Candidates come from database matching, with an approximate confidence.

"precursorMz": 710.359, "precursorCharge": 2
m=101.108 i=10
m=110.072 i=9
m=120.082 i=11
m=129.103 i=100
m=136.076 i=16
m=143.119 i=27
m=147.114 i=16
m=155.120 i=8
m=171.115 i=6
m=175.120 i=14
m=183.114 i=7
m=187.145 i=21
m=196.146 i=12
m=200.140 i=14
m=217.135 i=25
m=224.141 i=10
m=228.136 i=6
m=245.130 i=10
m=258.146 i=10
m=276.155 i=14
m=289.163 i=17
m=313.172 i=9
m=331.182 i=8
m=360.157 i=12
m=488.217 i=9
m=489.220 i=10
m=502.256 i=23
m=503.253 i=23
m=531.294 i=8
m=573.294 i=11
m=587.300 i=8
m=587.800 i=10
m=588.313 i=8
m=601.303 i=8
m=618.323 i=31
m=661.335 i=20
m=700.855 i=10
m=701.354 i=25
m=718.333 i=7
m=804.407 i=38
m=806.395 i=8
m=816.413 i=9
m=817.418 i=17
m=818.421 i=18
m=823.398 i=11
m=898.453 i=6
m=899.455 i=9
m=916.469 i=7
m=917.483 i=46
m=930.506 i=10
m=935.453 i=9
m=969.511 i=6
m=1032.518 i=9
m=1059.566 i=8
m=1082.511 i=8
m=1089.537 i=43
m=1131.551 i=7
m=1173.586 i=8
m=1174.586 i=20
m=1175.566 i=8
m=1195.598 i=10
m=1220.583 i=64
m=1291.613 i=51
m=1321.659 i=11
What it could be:
- KAMGDLWSLENR - 0.99
Chemical formula: C61H98N18O19S | Calculated monoisotopic mass: 1418.6976 Da | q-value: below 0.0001 | Stretches of unproven order: L9-E10
Assigned peaks: 175.120 [y1+] | 289.163 [y2+] | 531.294 [y4+] | 618.323 [y5+] | 804.407 [y6+] | 917.483 [y7+] | 1032.518 [y8+] | 1089.537 [y9+] | 1220.583 [y10+] | 1291.613 [y11+] | 200.140 [b2+] | 331.182 [b3+] | 1131.551 [b10+] | 601.303 [y5-NH3+] | 183.114 [b2-NH3+] | 313.172 [b3-H2O+] | 101.108 [a1+] | 701.354 [precursor-H2O++]

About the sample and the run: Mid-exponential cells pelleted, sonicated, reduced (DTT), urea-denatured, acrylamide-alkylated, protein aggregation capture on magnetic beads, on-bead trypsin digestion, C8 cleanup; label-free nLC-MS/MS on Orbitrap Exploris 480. Conditions of this sample: material: cells; genotype: wild type; treatment: electron donor: methanol; dose: 20 mM; medium: sulfate basal medium with cobalt and vitamin B12; time: mid-exponential phase. Proteolysis: trypsin. Fragmentation by HCD; spectra measured on Orbitrap Exploris 480.